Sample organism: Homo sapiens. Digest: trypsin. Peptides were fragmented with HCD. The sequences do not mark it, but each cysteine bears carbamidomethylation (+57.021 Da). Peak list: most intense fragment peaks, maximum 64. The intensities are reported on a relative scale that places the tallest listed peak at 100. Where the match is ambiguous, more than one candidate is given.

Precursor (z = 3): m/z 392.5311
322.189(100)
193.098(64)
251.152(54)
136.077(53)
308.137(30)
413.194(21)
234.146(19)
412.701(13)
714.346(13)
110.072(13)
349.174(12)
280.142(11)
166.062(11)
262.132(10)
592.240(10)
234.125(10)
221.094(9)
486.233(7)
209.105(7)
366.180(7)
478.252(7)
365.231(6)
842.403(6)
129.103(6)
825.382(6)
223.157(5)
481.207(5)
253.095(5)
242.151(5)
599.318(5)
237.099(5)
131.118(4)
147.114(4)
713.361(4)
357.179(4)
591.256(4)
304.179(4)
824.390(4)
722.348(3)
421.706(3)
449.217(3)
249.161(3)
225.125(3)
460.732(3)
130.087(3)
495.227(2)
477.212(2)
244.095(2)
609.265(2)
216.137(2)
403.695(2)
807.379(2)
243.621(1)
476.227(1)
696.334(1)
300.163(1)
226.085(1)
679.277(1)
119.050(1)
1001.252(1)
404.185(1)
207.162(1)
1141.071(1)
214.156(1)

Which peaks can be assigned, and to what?
110.072,Imm-H
129.103,y1-H2O
130.087,y1-NH3
136.077,Imm-Y
147.114,y1
193.098,a2
214.156,internal IQ-CO
216.137,y2-H2O
221.094,b2
223.157,internal LH-CO
234.146,y2
242.151,internal IQ
243.621,y4++
244.095,internal QD
251.152,internal LH
253.095,internal HN[+0.9840]
300.163,y5++
349.174,y3
357.179,internal IQD
366.180,internal DLH
412.701,y7-H2O++
413.194,y7-NH3++
421.706,y7++
478.252,y8++
481.207,internal DLHN[+0.9840]
486.233,y4
599.318,y5
696.334,y6-H2O
714.346,y6
824.390,y7-H2O
825.382,y7-NH3
842.403,y7

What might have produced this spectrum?
GYIQDLHN[+0.9840]SK - 99%

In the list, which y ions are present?
y1, y2, y3, y4, y5, y6, y7 and y8.

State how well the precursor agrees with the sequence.
theoretical_mz=392.5279; error=+8.2 ppm.

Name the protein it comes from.
Chondroitin sulfate synthase 3 (CHSY3, Q70JA7), residues 377 to 386.

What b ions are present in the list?
b2.